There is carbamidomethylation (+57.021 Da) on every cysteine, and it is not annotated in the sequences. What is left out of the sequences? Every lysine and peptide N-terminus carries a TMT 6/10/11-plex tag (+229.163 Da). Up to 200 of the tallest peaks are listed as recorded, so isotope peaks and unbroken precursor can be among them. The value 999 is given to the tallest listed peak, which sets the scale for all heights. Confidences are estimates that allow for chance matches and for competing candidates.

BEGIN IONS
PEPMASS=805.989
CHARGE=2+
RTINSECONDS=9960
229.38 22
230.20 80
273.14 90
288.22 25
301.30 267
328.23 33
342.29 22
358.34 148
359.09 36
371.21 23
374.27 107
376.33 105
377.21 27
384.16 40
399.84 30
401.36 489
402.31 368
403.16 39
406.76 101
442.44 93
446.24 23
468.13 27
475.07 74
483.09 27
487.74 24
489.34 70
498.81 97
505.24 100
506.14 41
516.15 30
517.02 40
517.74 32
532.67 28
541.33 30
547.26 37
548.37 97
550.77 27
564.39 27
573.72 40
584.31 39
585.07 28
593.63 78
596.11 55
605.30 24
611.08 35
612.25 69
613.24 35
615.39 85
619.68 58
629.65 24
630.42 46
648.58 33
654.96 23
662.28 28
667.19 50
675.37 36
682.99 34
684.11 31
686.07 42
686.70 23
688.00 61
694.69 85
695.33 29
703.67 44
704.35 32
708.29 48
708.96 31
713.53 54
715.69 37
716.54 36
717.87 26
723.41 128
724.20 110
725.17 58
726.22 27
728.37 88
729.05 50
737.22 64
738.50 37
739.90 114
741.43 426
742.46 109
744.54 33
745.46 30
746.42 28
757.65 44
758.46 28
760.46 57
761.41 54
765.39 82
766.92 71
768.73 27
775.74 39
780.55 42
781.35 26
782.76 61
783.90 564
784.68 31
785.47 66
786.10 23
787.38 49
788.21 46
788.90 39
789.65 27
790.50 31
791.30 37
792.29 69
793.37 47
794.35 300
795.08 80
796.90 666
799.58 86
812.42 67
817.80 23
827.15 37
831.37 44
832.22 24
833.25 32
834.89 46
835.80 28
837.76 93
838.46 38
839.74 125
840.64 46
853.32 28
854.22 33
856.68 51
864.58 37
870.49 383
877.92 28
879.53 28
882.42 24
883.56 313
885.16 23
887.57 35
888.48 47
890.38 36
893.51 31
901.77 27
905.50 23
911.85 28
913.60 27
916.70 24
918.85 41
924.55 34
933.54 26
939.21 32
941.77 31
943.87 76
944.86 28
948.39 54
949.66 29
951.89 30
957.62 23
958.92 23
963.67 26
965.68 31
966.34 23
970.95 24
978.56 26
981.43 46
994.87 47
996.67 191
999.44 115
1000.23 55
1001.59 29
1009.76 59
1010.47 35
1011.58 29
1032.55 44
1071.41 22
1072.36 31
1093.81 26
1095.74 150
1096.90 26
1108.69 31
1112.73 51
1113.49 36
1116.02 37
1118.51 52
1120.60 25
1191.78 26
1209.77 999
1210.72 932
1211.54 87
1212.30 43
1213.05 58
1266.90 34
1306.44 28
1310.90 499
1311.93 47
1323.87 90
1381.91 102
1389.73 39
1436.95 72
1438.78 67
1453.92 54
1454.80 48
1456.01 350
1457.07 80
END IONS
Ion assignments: a1 = 273.14, y2 = 288.22, b1 = 301.30, a2 = 374.27, y3 = 401.36, y5 = 615.39, a5 = 713.53, b5-H2O = 723.41, y6 = 728.37, b5 = 741.43, b5 isotope = 742.46, prec-H2O 2+ = 796.90, y7 = 799.58, y8 = 870.49, b7 = 883.56, b8 = 996.67, b9 = 1095.74, b9 isotope = 1096.90, y10 = 1112.73, y11-H2O = 1191.78, y11 = 1209.77, y12 = 1310.90, y12 isotope = 1311.93, b11 = 1323.87, b12 = 1436.95
Candidates, best first:
#1 ATPLEAALVDLLR	confident
Monoisotopic mass: 1609.9606 Da | Matched intensity: 35% | Bonds covered: 11 of 12 | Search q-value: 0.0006 | Protein's organism: Paratrimastix pyriformis | Order taken from the database: L4-E5

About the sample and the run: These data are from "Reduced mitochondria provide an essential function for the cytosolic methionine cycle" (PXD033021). The sample was taken from Paratrimastix pyriformis. Experimental condition: material: cells; tmt channels: differential centrifugation subcellular fractions (LOPIT). The protease used was trypsin. Setup: Orbitrap Fusion, CID. Fragment masses are of low resolution, good to about 0.5 m/z.